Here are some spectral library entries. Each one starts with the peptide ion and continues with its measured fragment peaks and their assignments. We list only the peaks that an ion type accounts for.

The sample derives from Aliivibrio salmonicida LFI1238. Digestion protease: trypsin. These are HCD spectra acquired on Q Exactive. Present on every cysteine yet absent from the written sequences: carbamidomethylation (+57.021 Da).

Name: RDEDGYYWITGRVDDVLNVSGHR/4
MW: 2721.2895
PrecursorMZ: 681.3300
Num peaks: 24
200.1393 21 int LN-CO
228.1342 22 int LN
369.1988 20 y3
456.2313 84 y4
516.2051 34 b4
555.3000 31 y5
573.2264 16 b5
652.3141 10 y6-NH3
669.3426 59 y6
708.2939 11 a6
736.2894 36 b6
762.8976 29 y14 2+
782.4298 11 y7
810.9274 8 y15-NH3 2+
819.4424 21 y15 2+
819.9404 23 y15 2+ isotope
863.8948 10 b14 2+
871.3572 15 a7
899.3519 41 b7
912.4800 13 y16 2+
921.4075 100 b15 2+
970.9422 26 b16 2+
1084.5039 17 b18 2+
1085.4303 12 b8
Reliability: 99%

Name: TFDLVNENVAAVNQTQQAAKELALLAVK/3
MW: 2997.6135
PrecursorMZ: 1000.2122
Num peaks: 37
214.1186 7 int VN
221.1284 43 a2
226.0822 5 int NE-H2O
229.1183 12 int DL
242.1499 5 int VAA
244.0927 14 int NE
246.1811 8 y2
249.1233 21 b2
263.1024 7 int FD
285.1558 6 int NVA
317.2182 16 y3
343.1609 5 int VNE
346.1398 6 b3-H2O
356.1930 6 int NVAA
358.1358 10 int NEN
364.1501 100 b3
376.1868 6 int FDL
430.3025 11 y4
449.2395 12 a4
457.2043 10 int VNEN
459.2245 6 b4-H2O
477.2346 19 b4
543.3867 7 y5
558.2907 4 b5-H2O
576.3032 5 b5
614.4232 6 y6
856.5493 5 y8
863.4962 7 y16 2+
913.0314 5 y17 2+
948.5505 6 y18 2+
984.0687 14 y19 2+
1055.6825 6 y10
1090.6262 5 y21 2+
1126.7216 6 y11
1212.1671 9 y23 2+
1483.8877 7 y14
1725.9890 10 y16
Reliability: 99%

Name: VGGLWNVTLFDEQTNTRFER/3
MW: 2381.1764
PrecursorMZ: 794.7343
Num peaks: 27
171.1127 10 int GL
175.1189 49 y1
186.1236 13 a3
187.1440 16 int TL-CO
201.1232 10 int VT
214.1185 75 b3
215.1389 13 int TL
228.1342 15 int GGL
299.2076 53 a4
301.1294 20 int WN
327.2027 15 b4
414.2139 13 int LWN
485.2872 9 a5
513.2815 11 b5
526.2678 12 y8 2+
590.7889 61 y9 2+
610.2973 13 b6-NH3
721.8361 23 y11 2+
778.3779 25 y12 2+
828.9019 100 y13 2+
878.4361 39 y14 2+
926.9471 13 y15-NH3 2+
935.4578 71 y15 2+
1028.4977 67 y16 2+
1142.0616 15 y19 2+
1278.5679 9 y10-NH3
1425.6387 9 y11-NH3
Reliability: 99%

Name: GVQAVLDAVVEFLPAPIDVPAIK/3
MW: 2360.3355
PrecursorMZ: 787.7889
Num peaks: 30
169.0972 26 int PA
171.1127 15 int AV
183.1492 17 int LP-CO
200.1030 13 int QA
211.1443 10 int LP
228.1344 8 int VQ
229.1184 20 int LD
260.1969 11 y2
282.1811 13 int LPA
285.1557 41 b3
286.1397 13 int DAV
299.1710 11 int VQA
300.1558 11 int LDA
326.1710 28 int PID
356.1930 37 b4
399.2229 10 int AVLD
425.2391 13 int PIDV
426.7631 56 y8 2+
428.2870 82 y4
455.2614 19 b5
494.2619 13 int PAPID
527.3550 23 y5
593.3289 18 int PAPIDV
642.3835 21 y6
754.4088 14 b8
852.5187 48 y8
853.4725 12 b9
952.5499 8 b10
1020.6091 100 y10
1081.5889 9 b11
Reliability: 99%